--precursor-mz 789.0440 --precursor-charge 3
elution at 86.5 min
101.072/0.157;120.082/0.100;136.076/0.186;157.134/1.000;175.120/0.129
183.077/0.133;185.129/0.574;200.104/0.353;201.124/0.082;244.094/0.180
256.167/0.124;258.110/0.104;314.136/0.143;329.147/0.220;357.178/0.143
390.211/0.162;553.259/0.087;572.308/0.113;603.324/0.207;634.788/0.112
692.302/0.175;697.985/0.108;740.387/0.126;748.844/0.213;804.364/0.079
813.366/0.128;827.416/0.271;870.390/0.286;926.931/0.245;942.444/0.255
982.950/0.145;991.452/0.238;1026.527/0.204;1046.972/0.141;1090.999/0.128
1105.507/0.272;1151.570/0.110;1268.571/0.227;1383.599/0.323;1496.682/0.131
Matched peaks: Imm-Q = 101.072; Imm-Y = 136.076; a2 = 157.134; y1 = 175.120; b2 = 185.129; internal AQ = 200.104; internal NE = 244.094; b3 = 256.167; internal QE = 258.110; internal AQE = 329.147; internal ELN = 357.178; y3 = 390.211; y9++ = 553.259; y5 = 603.324; y10++ = 634.788; y11++ = 692.302; y12++ = 748.844; y13-H2O++ = 804.364; y13++ = 813.366; y7 = 827.416; y14++ = 870.390; y15++ = 926.931; y8 = 942.444; y16++ = 991.452; y17-NH3++ = 1046.972; y18++ = 1090.999; y9 = 1105.507; y10 = 1268.571; y11 = 1383.599; y12 = 1496.682
Match: AIAQELNELDYYDSHNVNTR
Match confidence: very strong
Other possibilities: n/a
Chemical formula: C101H153N29O37
Protein match: Alpha-actinin-4 (ACTN4, O43707)
Observed mass: 2364.110 Da

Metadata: Sample species: Homo sapiens. Conditions of this sample: material: saliva; clinical group: healthy; fraction: 3. Spectra were acquired by HCD fragmentation.